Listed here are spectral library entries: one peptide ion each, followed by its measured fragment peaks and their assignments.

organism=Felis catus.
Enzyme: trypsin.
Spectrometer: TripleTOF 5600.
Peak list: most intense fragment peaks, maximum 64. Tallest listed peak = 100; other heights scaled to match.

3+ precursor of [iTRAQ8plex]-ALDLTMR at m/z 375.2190
305.21,100.0 cleaved tag
175.12,90.7 y1
407.21,84.0 y3
520.29,77.4 y4
635.31,74.0 y5
201.12,64.2 int LD-CO
304.22,59.2
289.13,42.1 y2-NH3
158.09,38.7 y1-NH3
205.10,34.6 int TM-CO
229.12,30.0 int LD
157.10,29.1
348.25,27.8 a1
306.16,27.0 y2
604.36,24.4 b3
174.07,23.1
305.21,20.6
489.33,18.0 b2
136.08,17.4
139.09,17.4
201.18,17.2
330.17,15.7 int DLT
143.11,15.1
312.16,14.9 int DLT-H2O
183.11,14.7
188.15,14.3
604.34,14.0
233.09,13.7 int TM
143.10,13.4
149.12,13.0
145.11,12.7
141.09,12.3
159.10,12.1
147.11,11.7
521.31,11.7
145.10,11.5
304.24,11.3
363.18,10.8
104.05,10.6 Imm-M
205.19,9.6
243.15,9.6
635.28,9.1
502.29,9.1 y4-H2O
215.14,9.0 int LT
219.19,8.9
190.15,8.9
617.31,8.7 y5-H2O
112.09,8.5 Imm-R-NH3
390.18,8.3 y3-NH3
187.15,8.2 int LT-CO
748.40,8.1 y6
203.18,7.2
192.16,7.0
185.13,6.6
408.22,6.6
157.14,6.4
503.26,6.2 y4-NH3
152.61,6.0
476.27,5.8
138.61,5.5
451.30,5.4
311.20,5.3
390.19,5.3
300.16,5.3
Confidence: firm

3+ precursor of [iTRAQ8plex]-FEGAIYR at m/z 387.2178
305.21,100.0
175.12,77.7 y1
338.18,73.1 y2
136.08,62.7 Imm-Y
579.32,54.8 y5
452.28,54.4 b1
158.09,33.6 y1-NH3
321.15,33.6 y2-NH3
451.27,32.3 y3
206.09,30.5
424.28,24.0 a1
201.18,23.3
102.06,21.8
305.21,19.4 cleaved tag
145.10,17.9
434.25,17.6
304.22,16.8
188.15,15.8
708.38,15.7
638.34,14.8 b3
143.11,14.4
149.12,14.3
141.09,14.0
708.35,13.7
581.32,13.2 b2
203.19,12.9
690.36,12.1 y6-H2O
135.00,11.8
143.10,11.5
288.21,11.1
522.31,11.0 y4
249.16,10.4
325.19,10.0
157.13,9.6
147.11,9.3
162.09,9.0
131.05,8.9
192.16,8.9
321.22,8.6
317.21,8.3
321.17,8.3
139.09,8.2
187.07,8.2
258.11,8.2 int EGA
451.32,7.9
580.35,7.8
103.06,7.1
219.20,6.8
242.15,6.8 int GAI
305.20,6.8
112.08,6.8
130.10,6.7
205.20,6.4
249.12,6.4
277.12,6.4
163.11,6.4
166.97,6.0
596.28,6.0
183.15,5.7
525.30,5.7
434.23,5.4
129.07,5.4 int GA
130.07,5.3
223.20,5.1
Confidence: firm

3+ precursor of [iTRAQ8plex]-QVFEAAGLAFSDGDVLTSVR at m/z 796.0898
575.33,100.0
808.44,99.3 b4
433.27,98.9 b1
175.12,72.9 y1
1007.55,70.0 b7
674.42,47.0 y6
532.34,40.6 b2
404.28,39.4
1007.50,37.7
879.48,35.6 b5
1008.53,35.0
688.43,34.7
1048.53,33.9 y10
136.08,33.8
846.48,31.8 y8
219.20,31.2
451.32,30.7
1048.50,30.3
846.45,30.0
201.18,30.0
1195.58,29.2 y11
950.51,27.1
961.50,27.1 y9
532.32,26.8
1047.55,26.0
1048.57,25.6
143.10,24.8
205.19,24.8
262.15,24.5
110.07,23.6
362.24,22.8
159.09,22.5
213.09,22.5
520.31,22.4
305.22,21.7
1288.71,21.6
461.30,21.3
679.39,21.2
305.20,20.8
886.52,20.7
520.34,19.8
749.44,19.2
950.54,19.1 b6
362.22,18.7
462.28,18.7
1499.78,18.1
203.18,17.2
502.29,16.6
145.10,16.6
1189.68,16.6
679.41,16.5 b3
1592.92,16.1
1047.59,15.7
274.19,15.7 y2
158.09,15.5 y1-NH3
440.24,15.5
157.10,15.2
171.11,15.2
418.29,15.2
451.30,15.2
462.26,15.2
149.12,14.6
155.08,14.6
277.12,14.2
Confidence: firm

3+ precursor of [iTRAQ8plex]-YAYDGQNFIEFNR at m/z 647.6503
136.08,100.0 Imm-Y
468.28,85.5 b1
539.30,85.0 b2
175.12,76.0 y1
565.27,72.8 y4
376.25,67.8
489.33,55.8
418.30,49.9
678.37,48.7 y5
678.34,46.1
305.21,45.4 cleaved tag
606.32,38.6
433.27,38.6
436.23,35.7 y3
145.11,35.6
201.18,34.1
523.31,30.7
143.11,30.6
440.28,29.1 a1
219.20,28.9
922.46,28.1
803.49,27.5
808.43,24.9
629.40,23.4
451.31,22.5
607.34,21.8
797.44,21.8
671.31,21.6
939.48,21.5 y7
546.36,20.1
158.09,19.7 y1-NH3
702.38,19.6 b3
797.47,19.4
141.09,19.2
272.13,19.2 y2-NH3
1002.49,19.2 b6
825.41,18.8 y6
338.18,18.8
255.09,18.6
419.25,18.6
817.41,18.6 b4
603.39,18.6
536.32,18.6
207.11,18.5
304.22,18.3
702.36,17.2
607.38,17.0
186.09,16.0
257.09,16.0
592.34,15.7
205.19,15.7
279.10,15.2
253.08,15.0
610.35,14.9
489.31,14.8
235.11,14.7
147.11,14.4
817.39,14.4
362.23,14.4
110.07,13.9
203.09,13.9
139.09,13.7
243.14,13.6
159.09,13.4
Confidence: firm